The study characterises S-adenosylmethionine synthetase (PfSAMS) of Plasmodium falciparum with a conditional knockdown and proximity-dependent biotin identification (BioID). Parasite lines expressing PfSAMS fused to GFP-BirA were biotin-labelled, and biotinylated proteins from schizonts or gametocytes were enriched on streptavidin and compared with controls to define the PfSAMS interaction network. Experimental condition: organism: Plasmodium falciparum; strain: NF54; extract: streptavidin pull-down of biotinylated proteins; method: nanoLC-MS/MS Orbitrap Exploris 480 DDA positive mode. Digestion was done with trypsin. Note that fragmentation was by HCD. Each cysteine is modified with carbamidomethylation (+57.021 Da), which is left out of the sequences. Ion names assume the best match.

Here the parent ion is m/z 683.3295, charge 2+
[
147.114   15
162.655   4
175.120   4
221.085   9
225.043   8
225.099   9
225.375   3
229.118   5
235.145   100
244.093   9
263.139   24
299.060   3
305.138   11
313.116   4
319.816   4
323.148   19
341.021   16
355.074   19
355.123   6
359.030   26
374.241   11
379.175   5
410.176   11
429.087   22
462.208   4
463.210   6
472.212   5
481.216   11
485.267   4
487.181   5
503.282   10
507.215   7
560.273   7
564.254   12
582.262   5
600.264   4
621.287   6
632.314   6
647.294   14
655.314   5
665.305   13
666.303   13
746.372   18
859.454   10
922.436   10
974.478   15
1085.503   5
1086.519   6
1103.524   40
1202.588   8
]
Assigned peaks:
147.114	y1 +K
374.241	y3 +NI
503.282	y4 +E
632.314	y5 +E
746.372	y6 +N
859.454	y7 +I
974.478	y8 +D
1103.524	y9 +E
1202.588	y10 +V
263.139	b2 +YV
507.215	b4 +ED
485.267	y4-H2O
1085.503	y9-H2O
235.145	a2
229.118	internal VE
244.093	internal NE
487.181	internal NEEN
Plausible peptides: {"YVEDINEENIK": "almost certain, 99%"}
PTMs: none
Molecular formula: C59H92N14O23
Error: -1.1 ppm
Intensity explained: 49%
Measured neutral mass: 1364.644 Da
Order not fixed by the main ion series: N9-I10